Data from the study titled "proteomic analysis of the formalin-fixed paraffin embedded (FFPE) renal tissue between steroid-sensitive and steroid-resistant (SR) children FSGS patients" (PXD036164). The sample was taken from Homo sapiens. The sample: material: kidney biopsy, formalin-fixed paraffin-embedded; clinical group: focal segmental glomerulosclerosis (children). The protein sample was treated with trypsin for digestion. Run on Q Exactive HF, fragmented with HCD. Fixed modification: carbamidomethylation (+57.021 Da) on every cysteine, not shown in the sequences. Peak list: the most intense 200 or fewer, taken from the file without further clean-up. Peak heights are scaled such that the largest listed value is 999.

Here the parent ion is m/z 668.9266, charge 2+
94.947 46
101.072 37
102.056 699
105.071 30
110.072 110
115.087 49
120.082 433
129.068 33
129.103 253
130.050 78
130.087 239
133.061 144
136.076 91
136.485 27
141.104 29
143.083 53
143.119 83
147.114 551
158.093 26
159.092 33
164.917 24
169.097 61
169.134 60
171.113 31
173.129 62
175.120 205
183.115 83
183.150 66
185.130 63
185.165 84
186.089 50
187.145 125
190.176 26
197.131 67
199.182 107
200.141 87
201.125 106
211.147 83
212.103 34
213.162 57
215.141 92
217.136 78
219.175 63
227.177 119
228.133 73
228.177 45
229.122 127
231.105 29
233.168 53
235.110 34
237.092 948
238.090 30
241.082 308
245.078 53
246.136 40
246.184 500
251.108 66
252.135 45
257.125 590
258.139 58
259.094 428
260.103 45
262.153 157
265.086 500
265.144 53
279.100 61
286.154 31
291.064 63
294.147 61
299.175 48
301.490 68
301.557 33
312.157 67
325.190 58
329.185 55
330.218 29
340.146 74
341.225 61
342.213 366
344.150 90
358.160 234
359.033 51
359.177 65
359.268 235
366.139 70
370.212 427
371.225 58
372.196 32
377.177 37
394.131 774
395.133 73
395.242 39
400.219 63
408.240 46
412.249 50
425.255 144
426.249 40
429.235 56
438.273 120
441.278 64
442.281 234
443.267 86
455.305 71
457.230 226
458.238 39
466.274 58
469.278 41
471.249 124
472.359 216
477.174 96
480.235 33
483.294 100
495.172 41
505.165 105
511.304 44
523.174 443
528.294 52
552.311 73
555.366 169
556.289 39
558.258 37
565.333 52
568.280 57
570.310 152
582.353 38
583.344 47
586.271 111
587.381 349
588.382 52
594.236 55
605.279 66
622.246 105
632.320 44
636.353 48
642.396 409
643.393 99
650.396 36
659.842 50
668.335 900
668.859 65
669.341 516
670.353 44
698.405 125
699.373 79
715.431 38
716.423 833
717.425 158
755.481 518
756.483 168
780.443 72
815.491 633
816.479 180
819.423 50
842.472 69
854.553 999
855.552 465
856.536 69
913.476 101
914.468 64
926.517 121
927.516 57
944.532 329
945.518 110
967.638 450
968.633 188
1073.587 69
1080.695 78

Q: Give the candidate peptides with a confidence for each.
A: AANLIVLSLPVAR (prob. 0.99)

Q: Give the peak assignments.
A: y1 +R 175.12 | y4 +PVA 442.28 | y5 +L 555.37 | y6 +S 642.40 | y7 +L 755.48 | y8 +V 854.55 | y9 +I 967.64 | b2 +AA 143.08 | b3 +N 257.13 | b4 +L 370.21 | b5 +I 483.29 | y1-NH3 158.09 | y4-NH3 425.26 | b5-NH3 466.27 | b6-NH3 565.33 | a2 115.09 | int ANL 299.18 | y6 isotope 643.39 | y7 isotope 756.48 | y8 isotope 855.55 | y9 isotope 968.63

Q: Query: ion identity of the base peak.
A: It is y8 at m/z 854.553: the last 8 residues (VLSLPVAR), charge 1+.

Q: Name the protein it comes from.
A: Solute carrier family 12 member 1 (SLC12A1, Q13621), residues 1049 to 1061.